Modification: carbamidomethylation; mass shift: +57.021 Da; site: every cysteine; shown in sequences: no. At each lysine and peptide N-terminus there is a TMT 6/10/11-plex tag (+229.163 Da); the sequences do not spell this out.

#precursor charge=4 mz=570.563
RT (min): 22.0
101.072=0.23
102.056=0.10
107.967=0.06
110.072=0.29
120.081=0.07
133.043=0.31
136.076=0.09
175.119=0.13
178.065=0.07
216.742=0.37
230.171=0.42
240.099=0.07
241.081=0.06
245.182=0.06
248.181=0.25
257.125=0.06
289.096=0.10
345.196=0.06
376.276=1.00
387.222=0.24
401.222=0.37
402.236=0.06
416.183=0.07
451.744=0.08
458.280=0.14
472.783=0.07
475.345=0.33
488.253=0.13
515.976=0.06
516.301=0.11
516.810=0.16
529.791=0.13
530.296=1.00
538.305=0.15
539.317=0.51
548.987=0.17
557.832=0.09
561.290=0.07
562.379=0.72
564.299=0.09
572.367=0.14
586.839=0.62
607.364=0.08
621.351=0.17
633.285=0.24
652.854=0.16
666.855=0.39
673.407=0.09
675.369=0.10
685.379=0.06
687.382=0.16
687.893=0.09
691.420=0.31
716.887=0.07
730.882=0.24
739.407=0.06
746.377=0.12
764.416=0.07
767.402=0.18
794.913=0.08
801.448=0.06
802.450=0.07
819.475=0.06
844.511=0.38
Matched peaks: b5++ (530.296), y1 (376.276), y3 (562.379), b6++ (586.839), whole tag (230.171), b7++ (666.855), y2 (475.345), y4 (691.420), Imm-C(cam) (133.043), b8++ (730.882), Imm-Q (101.072), Imm-E (102.056), int(CQ) (289.096), y4-H2O (673.407), b9++ (794.913), y5-NH3 (802.450), b4++ (472.783), b1 (345.196), int(QQ) (257.125), y5 (819.475)
Interpretation: DKNQDLCQQESVK (secure, 99%)
Modified residues: only the fixed ones; Matched intensity: 50%; Organism: Rattus norvegicus; Precursor neutral mass: 2278.223 Da; Order taken from the database: K2-Q4

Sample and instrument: The sample was obtained from Rattus norvegicus. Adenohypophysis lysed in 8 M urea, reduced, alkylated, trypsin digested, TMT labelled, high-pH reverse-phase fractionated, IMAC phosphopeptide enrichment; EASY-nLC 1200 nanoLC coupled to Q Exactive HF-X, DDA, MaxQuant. Conditions of this sample: material: adenohypophysis; multiplexed conditions: negative control and GnRH (gonadorelin) treated. Cleaved with trypsin. The peptide ions were fragmented by HCD.